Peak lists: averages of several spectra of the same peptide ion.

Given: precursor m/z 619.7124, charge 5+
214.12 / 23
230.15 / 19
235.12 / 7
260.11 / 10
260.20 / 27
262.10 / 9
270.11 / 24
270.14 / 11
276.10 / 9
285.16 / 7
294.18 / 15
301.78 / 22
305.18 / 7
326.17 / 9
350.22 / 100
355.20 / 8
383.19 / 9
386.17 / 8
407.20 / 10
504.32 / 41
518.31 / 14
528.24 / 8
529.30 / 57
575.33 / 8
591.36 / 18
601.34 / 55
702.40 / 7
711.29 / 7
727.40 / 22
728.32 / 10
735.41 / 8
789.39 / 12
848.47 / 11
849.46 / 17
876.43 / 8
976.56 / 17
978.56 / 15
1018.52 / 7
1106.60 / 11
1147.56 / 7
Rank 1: NVAGDAAEVSSITKPGAEIHEYQPTPGDIK 90%
Stretches of unproven order: N1-V2, G4-A6, A7-E8, V9-K14, P15-H20, Y22-Q23, P24-T25, P26-D28, I29-K30
Peak assignments: 214.12 is b2; 260.20 is y2; 270.11 is internal-PGD; 285.16 is b3; 355.20 is y7-H2O^2+; 383.19 is internal-PGDI; 528.24 is b6; 529.30 is y5; 711.29 is b8-NH3; 727.40 is y7; 728.32 is b8; 876.43 is y16^2+; 1018.52 is y9; 1147.56 is y10

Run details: Sample: Escherichia coli. For these spectra the fragmentation method was HCD.